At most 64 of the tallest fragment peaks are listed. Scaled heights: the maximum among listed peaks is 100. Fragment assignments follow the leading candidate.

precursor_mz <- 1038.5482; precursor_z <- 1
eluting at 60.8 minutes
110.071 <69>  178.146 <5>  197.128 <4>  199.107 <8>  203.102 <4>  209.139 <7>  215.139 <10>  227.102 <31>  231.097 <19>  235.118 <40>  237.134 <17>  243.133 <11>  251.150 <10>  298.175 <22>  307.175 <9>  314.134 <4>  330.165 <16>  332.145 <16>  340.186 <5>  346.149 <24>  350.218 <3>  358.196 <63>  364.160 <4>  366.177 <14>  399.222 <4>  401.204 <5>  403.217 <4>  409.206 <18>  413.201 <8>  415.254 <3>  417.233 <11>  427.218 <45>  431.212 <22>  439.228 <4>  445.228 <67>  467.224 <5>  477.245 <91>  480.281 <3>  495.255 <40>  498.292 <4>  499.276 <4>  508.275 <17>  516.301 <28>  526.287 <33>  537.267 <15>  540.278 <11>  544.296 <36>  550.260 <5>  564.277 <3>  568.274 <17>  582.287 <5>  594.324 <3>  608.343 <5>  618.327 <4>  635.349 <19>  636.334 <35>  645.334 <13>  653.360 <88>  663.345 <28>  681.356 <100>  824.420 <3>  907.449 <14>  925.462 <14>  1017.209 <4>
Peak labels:
y3 +PEL	358.196
y4 +H	495.255
y5 +V	594.324
y7 +TE	824.420
y8 +T	925.462
b2 +LT	215.139
b4 +TE	445.228
b5 +V	544.296
b6 +H	681.356
b8 +PE	907.449
y2-18	243.133
y3-18	340.186
y4-18	477.245
b4-18	427.218
b5-18	526.287
b6-18	663.345
a4	417.233
a5	516.301
a6	653.360
PE-28 internal	199.107
TT internal	203.102
VH-28 internal	209.139
PE internal	227.102
TE internal	231.097
HP internal	235.118
VH internal	237.134
TTE-18 internal	314.134
TEV internal	330.165
TTE internal	332.145
HPE-18 internal	346.149
HPE internal	364.160
EVH internal	366.177
TTEV internal	431.212
TEVH internal	467.224
imm H	110.071
Sequence: LTTEVHPEL - 0.99
Elemental formula: C46H75N11O16; Backbone bonds with an ion: 6 of 8; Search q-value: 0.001; Source protein: Endoplasmic reticulum-Golgi intermediate compartment protein 3 (ERGIC3, Q9Y282); Position in protein: 50-58; Residues the ladder does not order: T3-E4, P7-E8

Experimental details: Derived from Homo sapiens. Protease treatment was omitted before the peptides were measured. Data acquired on Orbitrap Fusion Lumos.